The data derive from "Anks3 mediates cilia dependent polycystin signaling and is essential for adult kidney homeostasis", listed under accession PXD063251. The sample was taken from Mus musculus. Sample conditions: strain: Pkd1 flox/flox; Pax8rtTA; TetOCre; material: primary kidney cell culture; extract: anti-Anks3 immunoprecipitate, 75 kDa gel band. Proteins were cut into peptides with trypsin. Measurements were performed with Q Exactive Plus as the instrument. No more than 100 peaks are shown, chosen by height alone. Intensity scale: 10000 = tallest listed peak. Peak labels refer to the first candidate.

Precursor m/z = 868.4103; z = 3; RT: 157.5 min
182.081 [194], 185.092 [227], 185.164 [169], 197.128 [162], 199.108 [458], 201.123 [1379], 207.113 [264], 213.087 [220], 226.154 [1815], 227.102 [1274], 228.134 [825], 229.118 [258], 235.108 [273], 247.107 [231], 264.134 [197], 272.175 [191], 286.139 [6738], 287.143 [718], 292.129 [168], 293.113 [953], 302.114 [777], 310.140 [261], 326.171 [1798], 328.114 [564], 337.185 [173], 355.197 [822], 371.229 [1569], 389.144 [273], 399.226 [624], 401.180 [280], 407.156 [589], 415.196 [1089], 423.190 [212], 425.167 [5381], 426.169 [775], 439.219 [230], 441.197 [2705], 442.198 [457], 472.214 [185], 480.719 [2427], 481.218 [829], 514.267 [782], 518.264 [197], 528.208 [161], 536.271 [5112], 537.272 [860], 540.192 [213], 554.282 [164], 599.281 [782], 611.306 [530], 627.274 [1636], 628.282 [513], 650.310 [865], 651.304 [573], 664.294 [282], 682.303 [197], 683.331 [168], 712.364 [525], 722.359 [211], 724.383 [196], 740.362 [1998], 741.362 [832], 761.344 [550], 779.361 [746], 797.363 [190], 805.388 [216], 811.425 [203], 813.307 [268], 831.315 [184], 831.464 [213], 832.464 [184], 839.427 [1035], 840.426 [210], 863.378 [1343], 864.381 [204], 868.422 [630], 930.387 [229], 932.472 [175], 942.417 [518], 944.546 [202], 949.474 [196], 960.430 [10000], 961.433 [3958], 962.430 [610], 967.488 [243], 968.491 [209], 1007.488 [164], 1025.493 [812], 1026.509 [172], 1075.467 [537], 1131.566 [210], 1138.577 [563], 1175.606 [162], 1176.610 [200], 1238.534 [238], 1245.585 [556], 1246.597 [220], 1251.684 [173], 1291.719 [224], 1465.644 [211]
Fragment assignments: 182.081 y1 +Y, 439.219 y3 +KE, 536.271 y4 +P, 651.304 y5 +D, 863.378 y7 +PD, 960.430 y8 +P, 480.719 y8++, 1075.467 y9 +D, 1465.644 y12 +VQY, 286.139 b3 +GLD, 399.226 b4 +I, 724.383 b7 +PEV, 1025.493 b9 +DW, 1138.577 b10 +I, 293.113 y2-H2O, 518.264 y4-H2O, 423.190 y7-H2O++, 942.417 y8-H2O, 1007.488 b9-H2O, 371.229 a4, 185.092 int. DP-CO, 199.108 int. PE-CO, 201.123 int. LD-CO, 213.087 int. DP, 226.154 int. PK, 227.102 int. PE, 228.134 int. VQ, 229.118 int. LD, 264.134 int. QY-CO, 292.129 int. QY, 302.114 int. DW, 310.140 int. DPP, 326.171 int. DIP, 328.114 int. PDD, 337.185 int. PKE-H2O, 355.197 int. PKE, 401.180 int. VDW, 407.156 int. QYD, 415.196 int. DWI, 425.167 int. DPPD, 441.197 int. PEVD, 514.267 int. VDWI, 627.274 int. PEVDW, 650.310 int. PPDDPK, 682.303 int. PDDPKE, 740.362 int. PEVDWI, 287.143 b3 isotope, 426.169 int. DPPD isotope, 442.198 int. PEVD isotope, 481.218 y8++ isotope, 537.272 y4 isotope, 628.282 int. PEVDW isotope, 741.362 int. PEVDWI isotope, 864.381 y7 isotope, 961.433 y8 isotope, 962.430 y8 2nd isotope
Candidate: GLDIPEVDWIVQYDPPDDPKEY
Match probability: 99%
Formula: C120H171N25O40
Matched intensity: 84%
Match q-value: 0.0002
Protein: ATP-dependent RNA helicase DDX18 (Ddx18, Q8K363)
Protein's organism: Mus musculus
Precursor neutral mass: 2602.209 Da